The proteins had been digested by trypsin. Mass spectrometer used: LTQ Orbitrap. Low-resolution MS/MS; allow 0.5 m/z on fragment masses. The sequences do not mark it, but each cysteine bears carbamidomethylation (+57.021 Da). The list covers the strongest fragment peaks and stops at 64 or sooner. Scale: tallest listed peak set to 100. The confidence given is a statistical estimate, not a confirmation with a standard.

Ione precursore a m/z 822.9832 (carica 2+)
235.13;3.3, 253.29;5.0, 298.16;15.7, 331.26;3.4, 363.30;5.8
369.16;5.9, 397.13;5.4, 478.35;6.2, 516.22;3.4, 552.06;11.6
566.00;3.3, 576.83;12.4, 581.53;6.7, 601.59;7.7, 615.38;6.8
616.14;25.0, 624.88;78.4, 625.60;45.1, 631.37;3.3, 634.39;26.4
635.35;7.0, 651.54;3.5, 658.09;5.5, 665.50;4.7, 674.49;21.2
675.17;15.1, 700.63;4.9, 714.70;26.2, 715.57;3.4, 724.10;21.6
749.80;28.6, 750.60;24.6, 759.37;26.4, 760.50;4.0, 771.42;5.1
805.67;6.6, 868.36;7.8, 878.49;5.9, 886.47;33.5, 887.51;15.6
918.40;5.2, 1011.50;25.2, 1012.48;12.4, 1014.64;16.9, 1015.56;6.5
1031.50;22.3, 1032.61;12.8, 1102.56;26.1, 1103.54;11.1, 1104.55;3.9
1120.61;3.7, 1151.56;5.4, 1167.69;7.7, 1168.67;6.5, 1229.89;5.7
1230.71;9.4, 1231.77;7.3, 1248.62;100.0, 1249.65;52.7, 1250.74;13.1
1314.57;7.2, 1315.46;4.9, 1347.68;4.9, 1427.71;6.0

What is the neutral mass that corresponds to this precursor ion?
1643.952 Da, which is the difference m/z − 1.00728 multiplied by 2.

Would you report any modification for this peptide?
Modifications to report: none.

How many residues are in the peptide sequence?
The peptide is 15 residues long.

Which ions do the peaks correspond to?
298.16 b3+, 331.26 y3+, 369.16 a4+, 397.13 b4+, 478.35 y4+, 624.88 y11++, 631.37 b6+, 634.39 y6+, 635.35 y6+ M+1, 674.49 y12++, 724.10 y13++, 759.37 b7+, 760.50 b7+ M+1, 868.36 y8-H2O+, 878.49 b8-H2O+, 886.47 y8+, 887.51 y8+ M+1, 1011.50 b9+, 1012.48 b9+ M+1, 1014.64 y9+, 1015.56 y9+ M+1, 1151.56 y10+, 1167.69 b11+, 1168.67 b11+ M+1, 1230.71 y11-H2O+, 1231.77 y11-H2O+ M+1, 1248.62 y11+, 1249.65 y11+ M+1, 1314.57 b12+, 1315.46 b12+ M+1, 1347.68 y12+, 1427.71 b13+

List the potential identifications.
VVVVPHKHDGVFIAK
Estimated confidence: 0.99
Not ruled out: n/a

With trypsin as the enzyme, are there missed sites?
1 (after K7).